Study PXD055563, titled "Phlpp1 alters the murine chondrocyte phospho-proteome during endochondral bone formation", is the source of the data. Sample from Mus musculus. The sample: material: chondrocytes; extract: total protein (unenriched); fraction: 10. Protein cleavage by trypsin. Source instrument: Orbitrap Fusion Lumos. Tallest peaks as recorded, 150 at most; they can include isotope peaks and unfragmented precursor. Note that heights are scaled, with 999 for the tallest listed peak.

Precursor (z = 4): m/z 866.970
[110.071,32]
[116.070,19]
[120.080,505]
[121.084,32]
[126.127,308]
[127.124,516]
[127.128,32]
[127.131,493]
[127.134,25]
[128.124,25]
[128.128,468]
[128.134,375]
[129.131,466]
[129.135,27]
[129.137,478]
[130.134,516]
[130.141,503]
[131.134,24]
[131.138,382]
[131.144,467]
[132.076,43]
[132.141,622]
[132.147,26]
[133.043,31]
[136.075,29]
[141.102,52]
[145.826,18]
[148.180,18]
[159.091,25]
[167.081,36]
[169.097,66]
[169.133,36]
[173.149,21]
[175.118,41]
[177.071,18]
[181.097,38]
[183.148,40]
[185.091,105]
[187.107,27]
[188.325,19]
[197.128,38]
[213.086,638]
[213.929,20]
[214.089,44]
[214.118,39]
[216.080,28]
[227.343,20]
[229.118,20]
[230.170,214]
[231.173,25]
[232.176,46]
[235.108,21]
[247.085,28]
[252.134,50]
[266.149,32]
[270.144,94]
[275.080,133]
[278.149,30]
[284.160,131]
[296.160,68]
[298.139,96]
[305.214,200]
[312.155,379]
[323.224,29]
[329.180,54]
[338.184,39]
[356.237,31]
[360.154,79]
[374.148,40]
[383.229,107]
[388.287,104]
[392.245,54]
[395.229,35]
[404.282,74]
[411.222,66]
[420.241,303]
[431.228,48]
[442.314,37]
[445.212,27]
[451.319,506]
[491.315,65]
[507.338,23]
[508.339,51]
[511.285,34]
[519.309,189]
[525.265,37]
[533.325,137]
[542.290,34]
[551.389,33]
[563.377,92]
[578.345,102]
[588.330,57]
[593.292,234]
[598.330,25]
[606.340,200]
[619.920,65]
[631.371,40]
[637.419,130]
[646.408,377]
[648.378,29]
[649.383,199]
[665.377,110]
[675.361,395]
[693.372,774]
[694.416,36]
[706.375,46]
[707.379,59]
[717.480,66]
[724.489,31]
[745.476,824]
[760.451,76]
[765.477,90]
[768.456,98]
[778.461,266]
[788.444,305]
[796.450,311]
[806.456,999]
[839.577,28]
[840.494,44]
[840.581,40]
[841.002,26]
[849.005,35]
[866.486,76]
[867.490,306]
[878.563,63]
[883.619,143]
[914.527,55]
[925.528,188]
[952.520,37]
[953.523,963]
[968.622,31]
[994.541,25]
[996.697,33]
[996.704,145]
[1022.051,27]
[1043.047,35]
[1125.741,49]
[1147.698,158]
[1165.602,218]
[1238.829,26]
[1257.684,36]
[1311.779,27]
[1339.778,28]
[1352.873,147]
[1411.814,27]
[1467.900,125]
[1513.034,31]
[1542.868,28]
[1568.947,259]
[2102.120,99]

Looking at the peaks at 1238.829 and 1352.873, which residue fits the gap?
Difference 114.044, in line with asparagine (N) (residue mass 114.043).

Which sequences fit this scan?
[TMTpro]-DVSSLFPDVVNC[Carbamidomethyl]MQTDNLELK[TMTpro]K[TMTpro]
P(correct): 99%
Other candidates: n/a

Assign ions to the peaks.
y1: 451.319
y2: 883.619
y2++: 442.314
y3: 996.704
y4: 1125.741
y4++: 563.377
y5: 1238.829
y5++: 619.920
y6: 1352.873
y7: 1467.900
y8: 1568.947
y9++: 849.005
y10++: 914.527
y11++: 994.541
y12: 2102.120
b1: 420.241
b2: 519.309
b3: 606.340
b4: 693.372
b5: 806.456
b6: 953.523
b8: 1165.602
y9-NH3++: 840.494
y12-NH3++: 1043.047
b3-H2O: 588.330
b4-H2O: 675.361
b5-H2O: 788.444
a1: 392.245
a2: 491.315
a3: 578.345
a4: 665.377
a5: 778.461
a6: 925.528
internal-VS-H2O: 169.097
internal-PD-CO: 185.091
internal-VS: 187.107
internal-PD: 213.086
internal-VN: 214.118
internal-NC[Carbamidomethyl]-CO: 247.085
internal-NC[Carbamidomethyl]: 275.080
internal-PDV: 312.155
internal-FPD: 360.154
internal-VNC[Carbamidomethyl]: 374.148
internal-PDVV: 411.222
internal-PDVVN: 525.265
imm F: 120.080
imm C(cam): 133.043
whole tag: 305.214
reporter: 126.127
reporter: 127.124
reporter: 127.128
reporter: 127.131
reporter: 127.134
reporter: 128.124
reporter: 128.128
reporter: 128.134
reporter: 129.131
reporter: 129.135
reporter: 129.137
reporter: 130.134
reporter: 130.141
reporter: 131.134
reporter: 131.138
reporter: 131.144
reporter: 132.141
reporter: 132.147
imm F M+1: 121.084
internal-PD M+1: 214.089
y9-NH3++ M+1: 841.002
Probable second peptide in the scan: [TMTpro]-VELVPPTPAEIPTAIQSVK[TMTpro], charge 3, m/z 866.52; its peaks: b2 533.325, y3 637.419, b3 646.408, b4 745.476, y4 765.477, y5 878.563, y8 1147.698